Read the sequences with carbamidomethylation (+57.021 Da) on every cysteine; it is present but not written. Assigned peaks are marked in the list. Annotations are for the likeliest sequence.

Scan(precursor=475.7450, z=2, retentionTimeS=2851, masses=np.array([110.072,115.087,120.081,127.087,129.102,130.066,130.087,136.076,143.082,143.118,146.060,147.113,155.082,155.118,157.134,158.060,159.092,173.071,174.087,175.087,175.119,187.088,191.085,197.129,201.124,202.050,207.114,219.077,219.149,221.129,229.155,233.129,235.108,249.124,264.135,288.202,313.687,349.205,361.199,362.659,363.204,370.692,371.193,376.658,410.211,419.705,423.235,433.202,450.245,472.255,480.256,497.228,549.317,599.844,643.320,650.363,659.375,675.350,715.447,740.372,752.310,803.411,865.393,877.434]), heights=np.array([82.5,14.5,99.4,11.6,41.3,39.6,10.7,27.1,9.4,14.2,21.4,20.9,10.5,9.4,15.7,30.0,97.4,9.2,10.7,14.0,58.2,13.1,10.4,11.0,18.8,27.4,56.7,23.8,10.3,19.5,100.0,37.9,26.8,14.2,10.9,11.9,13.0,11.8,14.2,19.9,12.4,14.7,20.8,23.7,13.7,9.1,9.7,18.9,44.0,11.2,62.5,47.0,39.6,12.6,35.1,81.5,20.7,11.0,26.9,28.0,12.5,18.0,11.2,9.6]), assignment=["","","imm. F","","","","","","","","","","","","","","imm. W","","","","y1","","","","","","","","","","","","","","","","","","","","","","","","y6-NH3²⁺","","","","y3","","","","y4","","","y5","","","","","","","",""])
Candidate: GGWTVFQR
Certainty: confident
Modified residues: none; Calculated monoisotopic mass: 949.4770 Da; Mass error: -1.6 ppm; Cleavages seen: 4 of 7; Observed mass: 949.475 Da; Termini: one end was not made by the enzyme

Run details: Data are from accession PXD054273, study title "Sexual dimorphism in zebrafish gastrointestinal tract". Sample origin: Danio rerio. Protease for the digest: trypsin. Instrument and fragmentation method: Q Exactive HF, HCD.